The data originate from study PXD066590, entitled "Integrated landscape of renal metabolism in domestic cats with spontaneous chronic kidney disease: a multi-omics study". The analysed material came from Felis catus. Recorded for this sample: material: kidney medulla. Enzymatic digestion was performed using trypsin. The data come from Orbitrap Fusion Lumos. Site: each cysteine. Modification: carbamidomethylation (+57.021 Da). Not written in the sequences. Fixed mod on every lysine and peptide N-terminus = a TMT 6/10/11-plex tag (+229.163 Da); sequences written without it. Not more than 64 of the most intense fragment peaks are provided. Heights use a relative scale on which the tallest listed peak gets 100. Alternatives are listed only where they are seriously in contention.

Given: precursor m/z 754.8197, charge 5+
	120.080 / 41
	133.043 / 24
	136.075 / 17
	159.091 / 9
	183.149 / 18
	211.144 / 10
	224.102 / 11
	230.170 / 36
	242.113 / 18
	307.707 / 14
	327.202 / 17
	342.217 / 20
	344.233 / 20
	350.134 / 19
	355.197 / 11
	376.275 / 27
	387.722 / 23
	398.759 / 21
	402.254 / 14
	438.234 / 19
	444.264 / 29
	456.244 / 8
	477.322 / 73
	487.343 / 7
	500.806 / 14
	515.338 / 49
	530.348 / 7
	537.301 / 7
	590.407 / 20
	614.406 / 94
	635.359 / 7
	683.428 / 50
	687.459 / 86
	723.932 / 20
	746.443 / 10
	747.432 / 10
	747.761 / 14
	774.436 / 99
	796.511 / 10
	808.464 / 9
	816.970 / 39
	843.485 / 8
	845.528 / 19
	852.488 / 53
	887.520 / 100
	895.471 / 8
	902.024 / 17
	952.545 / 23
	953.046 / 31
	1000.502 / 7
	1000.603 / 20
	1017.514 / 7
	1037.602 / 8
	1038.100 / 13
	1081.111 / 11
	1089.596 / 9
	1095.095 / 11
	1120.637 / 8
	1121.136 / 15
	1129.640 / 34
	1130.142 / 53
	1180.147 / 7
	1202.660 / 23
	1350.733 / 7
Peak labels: 376.28 (y1), 477.32 (y2), 590.41 (y3), 687.46 (y4), 344.23 (y4++), 845.53 (y6), 1089.60 (y8), 723.93 (y9++), 816.97 (y10++), 852.49 (y11++), 902.02 (y12++), 952.55 (y13++), 1037.60 (y15++), 1081.11 (y16++), 1129.64 (y17++), 402.25 (b2), 515.34 (b3), 614.41 (b4), 774.44 (b5), 887.52 (b6), 1000.60 (b7), 1202.66 (b9), 808.46 (y10-NH3++), 843.49 (y11-H2O++), 1120.64 (y17-H2O++), 1121.14 (y17-NH3++), 487.34 (a3), 746.44 (a5), 183.15 (internal PI-CO), 211.14 (internal PI), 224.10 (internal PSG-H2O), 242.11 (internal PSG), 350.13 (internal SDF), 355.20 (internal PSGL), 456.24 (internal PSGLT), 120.08 (Imm-F), 133.04 (Imm-C(cam)), 136.08 (Imm-Y), 159.09 (Imm-W), 230.17 (whole tag), 953.05 (y13++ isotope), 1038.10 (y15++ isotope), 1130.14 (y17++ isotope)
Candidate: ATLVCLISDFYPSGLTVAWKEDGTPITK
Reliability: confident, 99%
PTMs: only the fixed ones
Precursor error: +0.0 ppm
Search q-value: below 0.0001
Order not shown by the fragments: A1-T2, S8-D9, F10-Y11, G14-L15, E21-D22, G23-T24